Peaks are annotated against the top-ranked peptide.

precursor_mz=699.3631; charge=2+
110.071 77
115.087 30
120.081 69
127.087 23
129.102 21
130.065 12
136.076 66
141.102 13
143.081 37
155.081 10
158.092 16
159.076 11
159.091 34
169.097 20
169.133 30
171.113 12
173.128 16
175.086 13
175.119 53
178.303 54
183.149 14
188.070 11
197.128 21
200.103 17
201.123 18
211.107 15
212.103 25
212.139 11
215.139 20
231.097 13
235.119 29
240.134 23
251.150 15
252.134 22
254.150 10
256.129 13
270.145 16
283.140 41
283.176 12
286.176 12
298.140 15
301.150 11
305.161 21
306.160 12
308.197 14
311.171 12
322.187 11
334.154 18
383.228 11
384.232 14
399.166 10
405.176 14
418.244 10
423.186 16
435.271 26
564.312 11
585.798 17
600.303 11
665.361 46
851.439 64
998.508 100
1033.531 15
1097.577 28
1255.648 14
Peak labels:
| m/z | ion |
|---|---|
| 175.119 | y1 |
| 322.187 | y2 |
| 435.271 | y3 |
| 564.312 | y4 |
| 665.361 | y5 |
| 851.439 | y6 |
| 998.508 | y7 |
| 1097.577 | y8 |
| 1255.648 | y10 |
| 143.081 | b2 |
| 200.103 | b3 |
| 301.150 | b4 |
| 158.092 | y1-NH3 |
| 305.161 | y2-NH3 |
| 418.244 | y3-NH3 |
| 283.140 | b4-H2O |
| 115.087 | a2 |
| 159.076 | GT internal |
| 173.128 | TV-CO internal |
| 201.123 | TV internal |
| 231.097 | TE internal |
| 306.160 | FW-CO internal |
| 334.154 | FW internal |
| 120.081 | imm F |
| 159.091 | imm W |
Candidate sequences: {"AAGTVFWTELFR": "almost certain, 99%"}
Mods: none
Monoisotopic mass: 1396.7139 Da
Backbone bonds with an ion: 10 of 11
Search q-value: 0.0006
Protein: 4Fe-4S ferredoxin-type domain-containing protein (O3P69_010866, A0AAW0THD6)

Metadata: The origin of the sample is Scylla paramamosain. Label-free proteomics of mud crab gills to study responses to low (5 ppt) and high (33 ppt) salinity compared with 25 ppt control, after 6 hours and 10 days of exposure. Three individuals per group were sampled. The enzyme used for digestion was trypsin. MS/MS on Orbitrap Fusion Lumos, fragmentation by HCD.